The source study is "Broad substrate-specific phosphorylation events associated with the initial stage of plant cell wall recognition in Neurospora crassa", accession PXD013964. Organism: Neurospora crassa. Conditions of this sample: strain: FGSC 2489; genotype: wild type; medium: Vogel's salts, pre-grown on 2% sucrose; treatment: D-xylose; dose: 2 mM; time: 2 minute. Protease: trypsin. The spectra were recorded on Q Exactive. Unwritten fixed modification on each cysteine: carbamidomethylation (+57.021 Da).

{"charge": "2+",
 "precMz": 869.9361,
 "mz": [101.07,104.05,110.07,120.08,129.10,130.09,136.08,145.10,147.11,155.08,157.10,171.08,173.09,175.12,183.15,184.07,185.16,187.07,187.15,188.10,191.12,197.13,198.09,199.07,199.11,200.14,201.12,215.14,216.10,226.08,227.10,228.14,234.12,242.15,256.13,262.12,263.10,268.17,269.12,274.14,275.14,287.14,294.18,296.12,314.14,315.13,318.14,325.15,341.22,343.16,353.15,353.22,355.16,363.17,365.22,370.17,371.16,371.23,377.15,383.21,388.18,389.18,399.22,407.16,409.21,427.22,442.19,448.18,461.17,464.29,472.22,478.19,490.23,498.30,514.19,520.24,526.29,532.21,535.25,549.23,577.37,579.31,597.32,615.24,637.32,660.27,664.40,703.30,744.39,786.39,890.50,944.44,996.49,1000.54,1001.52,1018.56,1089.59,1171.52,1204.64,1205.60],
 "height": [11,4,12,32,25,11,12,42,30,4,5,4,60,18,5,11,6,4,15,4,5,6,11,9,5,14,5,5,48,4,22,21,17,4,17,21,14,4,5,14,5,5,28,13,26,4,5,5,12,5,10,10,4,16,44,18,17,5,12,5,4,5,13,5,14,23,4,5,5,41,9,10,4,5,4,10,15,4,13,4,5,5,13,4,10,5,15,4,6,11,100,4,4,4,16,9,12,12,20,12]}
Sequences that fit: {"TATNFDAQPESIVAFK": "99%"}
Calculated mass: 1737.8574 Da; Precursor mass error: +0.2 ppm; Backbone bonds with an ion: 13 of 15; Protein match: Replication protein A subunit (rpa-1, Q1K7R9); Protein positions: 355-370; Protein's organism: Neurospora crassa; Observed mass: 1737.858 Da
Identified fragments:
- y1, 147.11
- y2, 294.18
- y3, 365.22
- y4, 464.29
- y5, 577.37
- y6, 664.40
- y8, 890.50
- y9, 1018.56
- y10, 1089.59
- y11, 1204.64
- b2, 173.09
- b3, 274.14
- b4, 388.18
- b5, 535.25
- y1-H2O, 129.10
- y1-NH3, 130.09
- y9-H2O, 1000.54
- b2-H2O, 155.08
- b3-H2O, 256.13
- b4-H2O, 370.17
- b4-NH3, 371.16
- b7-H2O, 703.30
- a2, 145.10
- internal DA, 187.07
- internal TN-CO, 188.10
- internal TN-H2O, 198.09
- internal PE-CO, 199.11
- internal SI, 201.12
- internal TN, 216.10
- internal PE, 227.10
- internal NF-CO, 234.12
- internal NF, 262.12
- internal FD, 263.10
- internal ATN-H2O, 269.12
- internal ATN, 287.14
- internal PES-H2O, 296.12
- internal PES, 314.14
- internal DAQ, 315.13
- internal QPE, 355.16
- internal TNF, 363.17
- internal SIVA, 371.23
- internal NFD, 377.15
- internal PESI, 427.22
- internal NFDA, 448.18
- internal TNFD, 478.19
- internal PESIV, 526.29
- internal PESIVA, 597.32
- Q immonium, 101.07
- F immonium, 120.08